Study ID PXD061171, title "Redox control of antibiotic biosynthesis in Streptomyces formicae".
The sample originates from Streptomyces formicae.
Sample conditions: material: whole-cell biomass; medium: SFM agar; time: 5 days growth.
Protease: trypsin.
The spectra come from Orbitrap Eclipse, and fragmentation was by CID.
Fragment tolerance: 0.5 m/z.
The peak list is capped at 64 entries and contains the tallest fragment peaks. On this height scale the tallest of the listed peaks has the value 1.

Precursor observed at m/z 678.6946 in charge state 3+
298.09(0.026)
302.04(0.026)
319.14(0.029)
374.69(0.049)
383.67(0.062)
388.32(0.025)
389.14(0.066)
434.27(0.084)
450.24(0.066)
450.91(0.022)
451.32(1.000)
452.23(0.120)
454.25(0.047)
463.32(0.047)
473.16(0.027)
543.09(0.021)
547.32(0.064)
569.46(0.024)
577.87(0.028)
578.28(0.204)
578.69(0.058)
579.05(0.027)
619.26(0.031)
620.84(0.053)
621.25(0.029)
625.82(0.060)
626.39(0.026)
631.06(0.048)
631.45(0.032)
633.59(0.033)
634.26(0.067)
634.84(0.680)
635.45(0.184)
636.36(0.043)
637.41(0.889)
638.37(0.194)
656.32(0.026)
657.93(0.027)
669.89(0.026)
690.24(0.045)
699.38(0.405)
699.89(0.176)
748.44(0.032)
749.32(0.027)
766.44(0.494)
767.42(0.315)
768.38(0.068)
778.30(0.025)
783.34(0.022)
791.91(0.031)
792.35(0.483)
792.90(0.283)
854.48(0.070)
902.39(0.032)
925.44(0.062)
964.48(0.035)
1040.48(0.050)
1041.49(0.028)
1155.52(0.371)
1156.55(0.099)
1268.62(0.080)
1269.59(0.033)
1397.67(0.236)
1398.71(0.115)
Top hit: [TMTpro]-ELGYSADDIEWK[TMTpro] [firm, 99%]
Calculated monoisotopic mass: 2033.0603 Da | Mass error: +0.8 ppm | Bonds covered: 10 of 11 | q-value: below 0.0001 | From protein: Glutamate-binding protein of ABC transporter system (KY5_5909c, A0A291QHD0) | Position in protein: 72-83 | Organism: Streptomyces formicae | Observed mass: 2033.062 Da | Order not fixed by the main ion series: G3-Y4
Peak assignments:
m/z 451.32: y1
m/z 637.41: y2
m/z 766.44: y3
m/z 792.35: b11^2
m/z 699.38: b10^2
m/z 1155.52: b8
m/z 1397.67: b10
m/z 578.28: b8^2
m/z 638.37: y2 isotope
m/z 452.23: y1 isotope
m/z 1398.71: b10 isotope
m/z 1156.55: b8 isotope
m/z 434.27: b1
m/z 1268.62: b9
m/z 854.48: b5
m/z 634.26: y8^2
m/z 547.32: b2
m/z 925.44: b6
m/z 1040.48: b7
m/z 463.32: b6^2
m/z 454.25: b6-H2O^2
m/z 1269.59: b9 isotope
m/z 748.44: y3-H2O
m/z 1041.49: b7 isotope
m/z 783.34: b11-H2O^2